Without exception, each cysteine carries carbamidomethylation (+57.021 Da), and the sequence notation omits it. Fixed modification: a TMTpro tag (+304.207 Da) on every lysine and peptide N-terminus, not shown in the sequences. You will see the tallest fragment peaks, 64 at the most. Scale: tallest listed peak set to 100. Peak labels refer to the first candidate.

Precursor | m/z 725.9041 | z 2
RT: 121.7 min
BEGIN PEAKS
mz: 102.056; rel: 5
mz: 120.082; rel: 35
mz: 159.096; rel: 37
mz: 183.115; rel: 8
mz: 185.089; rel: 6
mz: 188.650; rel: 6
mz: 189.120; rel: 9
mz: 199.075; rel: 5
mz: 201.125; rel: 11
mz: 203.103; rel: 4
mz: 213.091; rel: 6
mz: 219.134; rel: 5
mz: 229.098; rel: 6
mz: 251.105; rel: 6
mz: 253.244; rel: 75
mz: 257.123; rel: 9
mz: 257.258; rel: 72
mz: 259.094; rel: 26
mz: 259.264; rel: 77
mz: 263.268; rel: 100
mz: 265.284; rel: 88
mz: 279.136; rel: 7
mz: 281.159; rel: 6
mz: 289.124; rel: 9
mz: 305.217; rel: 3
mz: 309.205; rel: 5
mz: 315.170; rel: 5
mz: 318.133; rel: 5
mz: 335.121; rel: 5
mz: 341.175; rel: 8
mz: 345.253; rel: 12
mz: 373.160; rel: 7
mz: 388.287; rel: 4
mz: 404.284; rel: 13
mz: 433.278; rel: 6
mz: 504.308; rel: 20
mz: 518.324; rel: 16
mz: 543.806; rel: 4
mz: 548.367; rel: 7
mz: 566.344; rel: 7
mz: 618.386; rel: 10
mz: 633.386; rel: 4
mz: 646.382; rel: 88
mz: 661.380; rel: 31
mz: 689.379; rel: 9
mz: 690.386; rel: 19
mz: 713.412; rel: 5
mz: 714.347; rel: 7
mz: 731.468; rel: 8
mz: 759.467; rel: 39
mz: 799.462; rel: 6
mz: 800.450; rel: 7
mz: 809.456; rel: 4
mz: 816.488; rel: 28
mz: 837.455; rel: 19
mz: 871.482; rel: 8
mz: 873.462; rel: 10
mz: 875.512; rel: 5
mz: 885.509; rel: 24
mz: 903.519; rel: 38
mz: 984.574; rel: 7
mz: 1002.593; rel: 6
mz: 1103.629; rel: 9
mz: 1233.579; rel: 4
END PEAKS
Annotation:
y2: 219.134
b1: 404.284
b2: 518.324
b3: 646.382
b4: 759.467
b5: 816.488
b6: 903.519
b7: 1002.593
b8: 1103.629
y2-H2O: 201.125
b5-NH3: 799.462
b6-H2O: 885.509
b7-H2O: 984.574
a3: 618.386
a4: 731.468
imm E: 102.056
Match: VNQIGSVTESI
Confidence: 50%
Lower-ranked matches: VNQIGSVTESL, probability 50%
Mass alone cannot separate the I and L versions.

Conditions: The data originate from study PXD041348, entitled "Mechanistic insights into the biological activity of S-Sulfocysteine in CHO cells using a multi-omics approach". In terms of species, the sample is from Cricetulus griseus. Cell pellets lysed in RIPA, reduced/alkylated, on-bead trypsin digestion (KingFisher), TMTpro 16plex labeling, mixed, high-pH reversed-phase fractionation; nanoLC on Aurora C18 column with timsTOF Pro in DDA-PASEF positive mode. Conditions of this sample: run type: fraction series; strain: CHO-K1 GS; material: cells; extract: tryptic peptides, high pH reversed-phase fraction; fraction: fraction 2. Digested with trypsin. MS/MS acquired on timsTOF Pro.